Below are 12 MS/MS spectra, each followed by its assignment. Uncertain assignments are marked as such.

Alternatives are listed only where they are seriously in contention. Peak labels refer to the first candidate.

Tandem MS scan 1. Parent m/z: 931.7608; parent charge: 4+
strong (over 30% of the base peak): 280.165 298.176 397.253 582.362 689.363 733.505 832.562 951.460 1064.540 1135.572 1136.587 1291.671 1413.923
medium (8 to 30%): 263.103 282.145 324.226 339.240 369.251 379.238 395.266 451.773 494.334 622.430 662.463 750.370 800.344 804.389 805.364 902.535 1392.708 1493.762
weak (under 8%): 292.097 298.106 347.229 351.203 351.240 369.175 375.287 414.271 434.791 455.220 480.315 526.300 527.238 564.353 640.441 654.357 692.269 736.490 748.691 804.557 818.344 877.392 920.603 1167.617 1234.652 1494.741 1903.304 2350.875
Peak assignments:
y3 +HLK: 397.25
y4 +E: 526.30
y5 +Y: 689.36
y6 +D: 804.39
y7 +F: 951.46
y8 +I: 1064.54
y9 +A: 1135.57
y10 +V: 1234.65
y11 +G: 1291.67
y12 +T: 1392.71
y13 +T: 1493.76
b6: 582.36
b9 +PLK: 920.60
b14: 1413.92
b6-H2O: 564.35
int. FD: 263.10
int. PVT-H2O: 280.17
int. PVT: 298.18
int. PLI: 324.23
int. PLK: 339.24
int. PLIA: 395.27
int. PLIAV: 494.33
int. PLKPLI: 662.46
Peptide candidates:
* GKPVTVPLKPLIAVPTTSGTGSETTGVAIFDYEHLK, high, 90%
Error: +0.2 ppm | Backbone bonds with an ion: 14 of 35 | Measured neutral mass: 3723.014 Da | Stretches of unproven order: G1-V6, P7-K9, P10-V14, P15-E23, H34-K36

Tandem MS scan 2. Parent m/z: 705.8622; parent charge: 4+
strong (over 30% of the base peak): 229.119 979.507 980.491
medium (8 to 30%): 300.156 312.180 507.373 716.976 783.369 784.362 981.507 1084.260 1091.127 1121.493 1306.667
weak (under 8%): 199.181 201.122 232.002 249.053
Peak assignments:
y2 +HR: 312.18
y6: 783.37
y8 +PV: 979.51
y11 +AQQ: 1306.67
b5 2+: 300.16
y17-NH3 2+: 981.51
int. EV: 229.12
Peptide candidates:
* QKEVNENFAIDLIAQQPVNEVEHR, low, 60%
Measured neutral mass: 2819.420 Da

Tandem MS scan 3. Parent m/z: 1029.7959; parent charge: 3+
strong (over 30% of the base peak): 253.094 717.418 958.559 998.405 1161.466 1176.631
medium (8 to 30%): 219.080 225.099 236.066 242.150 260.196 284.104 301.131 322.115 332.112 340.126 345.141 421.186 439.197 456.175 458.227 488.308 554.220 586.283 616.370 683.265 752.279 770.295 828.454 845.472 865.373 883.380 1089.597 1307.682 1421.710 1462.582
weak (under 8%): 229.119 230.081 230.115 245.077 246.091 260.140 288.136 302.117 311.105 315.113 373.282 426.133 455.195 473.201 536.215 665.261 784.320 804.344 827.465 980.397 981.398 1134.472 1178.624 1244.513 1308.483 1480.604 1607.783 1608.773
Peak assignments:
y2 +IK: 260.20
y3 +I: 373.28
y4 +D: 488.31
y5 +Q: 616.37
y6 +T: 717.42
y7 +Q: 845.47
y8 +L: 958.56
y9 +M: 1089.60
y10 +S: 1176.63
y11 +M: 1307.68
y12 +N: 1421.71
y13 +W: 1607.78
b2 +DH: 253.09
b3 +S: 340.13
b4 +V: 439.20
b5 +D: 554.22
b6 +E: 683.27
b7 +S: 770.30
b8 +L: 883.38
b9 +D: 998.41
b10 +Y: 1161.47
b13 +M(ox)AT: 1480.60
y7-H2O: 827.47
y7-NH3: 828.45
b3-H2O: 322.12
b4-H2O: 421.19
b5-H2O: 536.22
b6-H2O: 665.26
b7-H2O: 752.28
b8-H2O: 865.37
b9-H2O: 980.40
b11-CH4SO: 1244.51
b13-H2O: 1462.58
a2: 225.10
int. M(ox)A: 219.08
int. LD: 229.12
int. QT: 230.12
int. LQ: 242.15
int. DE: 245.08
int. NM: 246.09
int. TW-CO: 260.14
int. TW: 288.14
int. WN: 301.13
int. YM(ox): 311.11
int. DES: 332.11
int. TQD: 345.14
int. DYM(ox): 426.13
int. TQDI: 458.23
int. QTQD: 473.20
b9-H2O isotope: 981.40
y13 isotope: 1608.77
Peptide candidates:
* DHSVDESLDYM(ox)ATWNMSMLQTQDIIK, very high, 99%
Error: -0.4 ppm | Backbone bonds with an ion: 21 of 25 | Measured neutral mass: 3086.366 Da | Stretches of unproven order: D1-H2, M11-T13, I25-K26

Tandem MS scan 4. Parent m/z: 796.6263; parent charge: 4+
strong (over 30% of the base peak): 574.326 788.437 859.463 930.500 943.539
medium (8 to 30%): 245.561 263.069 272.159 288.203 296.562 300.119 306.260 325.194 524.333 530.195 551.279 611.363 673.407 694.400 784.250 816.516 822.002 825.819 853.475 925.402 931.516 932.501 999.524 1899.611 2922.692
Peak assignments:
y2 +IR: 288.20
y4 +HV: 524.33
y5 +S: 611.36
y7 +TM(ox): 859.46
b3 +AIS: 272.16
y6-CH4SO: 694.40
Peptide candidates:
* AISPDKDNFHFEVKDDFDFGTM(ox)SHVIR, low, 60%
Measured neutral mass: 3182.476 Da

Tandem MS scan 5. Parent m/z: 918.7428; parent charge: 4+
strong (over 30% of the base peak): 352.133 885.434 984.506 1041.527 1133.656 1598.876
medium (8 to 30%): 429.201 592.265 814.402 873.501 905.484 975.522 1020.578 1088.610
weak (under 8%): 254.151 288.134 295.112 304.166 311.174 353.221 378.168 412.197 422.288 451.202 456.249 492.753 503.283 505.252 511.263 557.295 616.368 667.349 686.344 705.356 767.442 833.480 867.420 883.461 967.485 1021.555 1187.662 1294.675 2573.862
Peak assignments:
y6: 767.44
y8 +AH: 975.52
y9 +L: 1088.61
y10 +V: 1187.66
y14: 1598.88
b6: 557.30
b7 +E: 686.34
b8 +Q: 814.40
b9 +A: 885.43
b10 +V: 984.51
b11 +G: 1041.53
y4-H2O 2+: 254.15
b9-H2O: 867.42
b10-NH3: 967.49
b14-H2O: 1294.68
int. FM(ox): 295.11
int. VGF: 304.17
int. GFM(ox): 352.13
int. PAGW: 412.20
int. VGFM(ox): 451.20
int. PTSAV: 456.25
Peptide candidates:
* TPTSAVEQAVGISAIVVGFM(ox)VPAGWVLAHLESYKK, high, 90%
Error: -0.3 ppm | Backbone bonds with an ion: 11 of 34 | Measured neutral mass: 3670.942 Da | Stretches of unproven order: T1-V6, I12-V21, P22-W25, A28-H29, L30-K35

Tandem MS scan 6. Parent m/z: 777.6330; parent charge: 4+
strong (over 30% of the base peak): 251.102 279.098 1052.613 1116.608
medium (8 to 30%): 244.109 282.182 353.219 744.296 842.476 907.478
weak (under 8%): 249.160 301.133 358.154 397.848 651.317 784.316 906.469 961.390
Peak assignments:
y5: 651.32
y8 +AAI: 906.47
y10 +PI: 1116.61
b2 +DY: 279.10
y8-CH4SO: 842.48
y10-CH4SO: 1052.61
a2: 251.10
int. WG: 244.11
int. PIA: 282.18
int. PIAA: 353.22
int. NWG: 358.15
Peptide candidates:
* DYLM(ox)STHFWGPVANWGLPIAAINDM(ox)KK, low, 60%
Measured neutral mass: 3106.503 Da

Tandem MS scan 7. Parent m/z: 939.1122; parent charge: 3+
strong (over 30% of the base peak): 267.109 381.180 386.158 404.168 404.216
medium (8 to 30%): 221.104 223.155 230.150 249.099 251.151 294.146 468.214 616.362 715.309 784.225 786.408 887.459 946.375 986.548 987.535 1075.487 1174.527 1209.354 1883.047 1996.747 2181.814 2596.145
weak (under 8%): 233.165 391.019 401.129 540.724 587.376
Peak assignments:
y2 +M(ox)K: 294.15
y3 +S: 381.18
y4 +S: 468.21
b2 +EH: 267.11
b3 +H: 404.17
y2-CH4SO: 230.15
y4-CH4SO: 404.22
y6-CH4SO: 616.36
y9-CH4SO: 986.55
b2-H2O: 249.10
b3-H2O: 386.16
b6-H2O: 715.31
int. HL-CO: 223.16
int. HL: 251.15
Peptide candidates:
* EHHLSEVQNM(ox)ASEEKLEQVLSSM(ox)K, low, 60%
Measured neutral mass: 2814.315 Da

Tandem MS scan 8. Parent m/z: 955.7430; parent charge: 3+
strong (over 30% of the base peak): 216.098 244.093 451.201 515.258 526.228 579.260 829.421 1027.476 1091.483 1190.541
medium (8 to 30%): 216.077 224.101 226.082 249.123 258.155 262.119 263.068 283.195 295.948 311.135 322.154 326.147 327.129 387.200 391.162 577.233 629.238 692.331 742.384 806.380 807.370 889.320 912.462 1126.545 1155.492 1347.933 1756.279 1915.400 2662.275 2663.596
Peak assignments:
y2 +M(ox)R: 322.15
y3 +E: 451.20
y4 +Q: 579.26
y5 +I: 692.33
y6 +N: 806.38
y9 +DM(ox)S: 1155.49
y2-CH4SO: 258.16
y3-CH4SO: 387.20
y4-CH4SO: 515.26
y6-CH4SO: 742.38
y7-CH4SO: 829.42
y9-CH4SO: 1091.48
b3-H2O: 311.14
b5-H2O: 526.23
b8-NH3: 889.32
int. FNE: 391.16
Peptide candidates:
* EAQNTC(cam)AMLTTFNEVDM(ox)SNIQEM(ox)R, high, 90%
Error: -0.5 ppm | Backbone bonds with an ion: 6 of 23 | Measured neutral mass: 2864.207 Da | Stretches of unproven order: E1-V15, D16-S18, M23-R24

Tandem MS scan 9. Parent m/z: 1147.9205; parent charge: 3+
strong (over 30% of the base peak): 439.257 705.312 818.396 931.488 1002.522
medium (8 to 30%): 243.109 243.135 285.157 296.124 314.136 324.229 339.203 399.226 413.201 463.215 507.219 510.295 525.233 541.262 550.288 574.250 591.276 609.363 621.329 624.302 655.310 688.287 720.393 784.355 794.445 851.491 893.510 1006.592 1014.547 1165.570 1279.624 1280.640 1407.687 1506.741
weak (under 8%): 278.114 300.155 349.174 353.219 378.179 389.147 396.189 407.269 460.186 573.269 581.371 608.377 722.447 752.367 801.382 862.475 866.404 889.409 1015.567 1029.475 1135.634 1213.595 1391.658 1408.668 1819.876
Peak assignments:
y3 +DSK: 349.17
y4 +N: 463.22
y5 +Q: 591.28
y6 +N: 705.31
y7 +L: 818.40
y8 +I: 931.49
y9 +A: 1002.52
y10 +Y: 1165.57
y11 +N: 1279.62
y12 +Q: 1407.69
y13 +V: 1506.74
y16 +PSE: 1819.88
b3 +GVQ: 285.16
b6 +PLL: 608.38
b8 +DA: 794.45
b9 +V: 893.51
b10 +L: 1006.59
b11 +E: 1135.63
y5-H2O: 573.27
y5-NH3: 574.25
y6-NH3: 688.29
y7-NH3: 801.38
y25-H2O 2+: 1408.67
int. QN: 243.11
int. LE: 243.14
int. NY: 278.11
int. PSE-H2O: 296.12
int. LDA: 300.16
int. PSE: 314.14
int. PLL: 324.23
int. QPL: 339.20
int. PNPS: 396.19
int. LDAV: 399.23
int. PSEV: 413.20
int. PLLD: 439.26
int. PLLDA: 510.30
int. PNPSE: 525.23
int. PSEVQ: 541.26
int. PLLDAV: 609.36
int. PNPSEV: 624.30
Peptide candidates:
* GVQPLLDAVLEYLPNPSEVQNYAILNQNDSK, very high, 99%
Error: -1.9 ppm | Backbone bonds with an ion: 18 of 30 | Measured neutral mass: 3440.740 Da | Stretches of unproven order: G1-Q3, P4-L6, D7-A8, Y12-N15, P16-E18, D29-K31

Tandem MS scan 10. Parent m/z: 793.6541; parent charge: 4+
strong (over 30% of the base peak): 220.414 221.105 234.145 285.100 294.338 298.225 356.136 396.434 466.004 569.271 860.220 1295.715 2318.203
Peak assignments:
y2 +SK: 234.15
b2 +M(ox)H: 285.10
b3 +A: 356.14
b2-CH4SO: 221.11
Peptide candidates:
* M(ox)HAAYIRPGGVHQDLPLGLLDDIYEFSK, low, 60%
Measured neutral mass: 3170.587 Da

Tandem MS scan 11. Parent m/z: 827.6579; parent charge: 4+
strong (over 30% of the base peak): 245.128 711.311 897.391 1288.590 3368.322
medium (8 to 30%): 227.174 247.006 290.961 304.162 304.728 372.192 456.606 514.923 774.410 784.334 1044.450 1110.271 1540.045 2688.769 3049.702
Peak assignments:
y2 +ER: 304.16
y5 +MFE: 711.31
y6 +W: 897.39
y7 +F: 1044.45
y9 +PF: 1288.59
b2 +IL: 227.17
int. PF: 245.13
Peptide candidates:
* ILNHIM(ox)AVTTHALDIGAMTPFFWMFEER, very low, 35%
* ILNHIMAVTTHALDIGAM(ox)TPFFWMFEER, very low, 20%
The fragments leave the site open.
Measured neutral mass: 3306.602 Da

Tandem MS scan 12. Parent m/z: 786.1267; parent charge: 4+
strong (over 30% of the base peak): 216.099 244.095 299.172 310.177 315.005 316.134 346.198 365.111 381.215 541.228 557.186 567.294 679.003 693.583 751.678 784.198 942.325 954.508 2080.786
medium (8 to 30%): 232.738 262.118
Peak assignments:
y2 +YK: 310.18
y3 +A: 381.22
y4 +W: 567.29
b2 +QD: 244.10
b5-NH3: 557.19
a2: 216.10
int. GGF: 262.12
int. QIG: 299.17
Peptide candidates:
* QDSNEAVGGFFSQIGQLYM(ox)VHHLWAYK, low, 60%
Measured neutral mass: 3140.478 Da

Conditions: The biological source of the sample is Mus musculus. Protease: trypsin. The data come from Q Exactive. Where isotope peaks gave a fragment's charge, it was converted to its singly charged m/z.